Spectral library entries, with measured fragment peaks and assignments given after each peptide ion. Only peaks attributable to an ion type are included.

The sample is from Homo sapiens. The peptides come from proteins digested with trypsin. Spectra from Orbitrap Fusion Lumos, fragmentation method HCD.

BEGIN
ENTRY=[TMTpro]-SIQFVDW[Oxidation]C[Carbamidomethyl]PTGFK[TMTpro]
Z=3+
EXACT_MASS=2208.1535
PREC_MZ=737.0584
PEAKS
120.081 / 29.7 = F immonium
290.114 / 9.7 = int. DW[Oxidation]-CO
305.215 / 15.2 = cleaved tag
318.109 / 18.7 = int. DW[Oxidation]
392.247 / 19.5 = b1
427.259 / 17.8 = y5(2+)
451.320 / 64.8 = y1
505.331 / 25.4 = b2
598.388 / 21.4 = y2
633.389 / 80.2 = b3
655.410 / 48.6 = y3
752.463 / 11.1 = a4
756.458 / 30.4 = y4
780.457 / 65.4 = b4
835.501 / 10.1 = y5-H2O
853.510 / 93.5 = y5
879.525 / 42.2 = b5
994.552 / 100.0 = b6
1196.625 / 12.7 = b7
END
Assignment confidence: probable

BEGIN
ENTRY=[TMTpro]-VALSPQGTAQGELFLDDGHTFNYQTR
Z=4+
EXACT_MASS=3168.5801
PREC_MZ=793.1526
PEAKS
120.081 / 6.9 = F immonium
226.119 / 30.4 = int. PQ
283.140 / 10.4 = int. PQG
300.155 / 7.6 = int. GEL
315.130 / 6.1 = int. QGE
404.283 / 25.7 = b1
475.321 / 38.3 = b2
567.289 / 6.5 = y4
588.405 / 54.5 = b3
647.442 / 8.7 = a4
657.426 / 25.7 = b4-H2O
675.437 / 100.0 = b4
681.332 / 9.6 = y5
828.400 / 15.8 = y6
900.548 / 6.8 = b6
929.447 / 27.1 = y7
956.946 / 7.0 = y16(2+)
1012.468 / 8.1 = y17-NH3(2+)
1012.966 / 11.6 = y17-NH3(2+) 13C
1066.506 / 8.7 = y8
1123.528 / 18.0 = y9
1124.530 / 19.7 = y9 13C
1238.555 / 13.0 = y10
1239.559 / 14.9 = y22-NH3(2+)
1353.582 / 20.5 = y11
1354.584 / 23.9 = y11 13C
1466.666 / 14.6 = y12
1467.668 / 20.5 = y12 13C
1613.734 / 10.1 = y13
1614.737 / 15.8 = y13 13C
END
Assignment confidence: confident

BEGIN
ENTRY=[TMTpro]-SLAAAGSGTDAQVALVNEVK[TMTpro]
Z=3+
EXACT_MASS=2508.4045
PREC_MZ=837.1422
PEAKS
299.171 / 10.7 = int. AQV
305.214 / 10.5 = cleaved tag
388.236 / 17.7 = y4-H2O(2+)
451.320 / 100.0 = y1
505.331 / 14.2 = b2
550.389 / 64.8 = y2
576.368 / 41.9 = b3
647.405 / 73.7 = b4
679.431 / 33.4 = y3
718.442 / 90.5 = b5
775.464 / 40.0 = b6
793.474 / 100.0 = y4
862.496 / 34.1 = b7
892.543 / 51.3 = y5
919.517 / 16.1 = b8
1005.626 / 21.9 = y6
1020.565 / 13.5 = b9
1076.663 / 32.6 = y7
1135.592 / 25.6 = b10
1206.629 / 26.9 = b11
1334.688 / 20.5 = b12
END
Assignment confidence: confident

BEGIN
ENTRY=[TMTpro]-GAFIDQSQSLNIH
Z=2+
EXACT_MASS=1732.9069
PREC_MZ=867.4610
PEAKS
110.071 / 28.1 = H immonium
156.077 / 100.0 = y1
216.098 / 6.0 = int. QS
244.093 / 7.2 = int. DQ
269.161 / 22.9 = y2
362.236 / 7.5 = b1
383.204 / 14.7 = y3
433.273 / 17.8 = b2
496.288 / 5.7 = y4
580.342 / 40.4 = b3
583.320 / 7.0 = y5
665.431 / 5.6 = a4
693.426 / 54.0 = b4
808.453 / 55.2 = b5
858.948 / 10.7 = p-NH3(2+)
908.517 / 5.5 = a6
936.511 / 39.4 = b6
1005.532 / 8.9 = b7-H2O
1023.542 / 26.7 = b7
1133.588 / 6.3 = b8-H2O
1151.600 / 20.3 = b8
1220.622 / 18.0 = b9-H2O
1238.633 / 18.8 = b9
1333.706 / 8.6 = b10-H2O
1351.716 / 7.8 = b10
1465.758 / 30.3 = b11
END
Assignment confidence: confident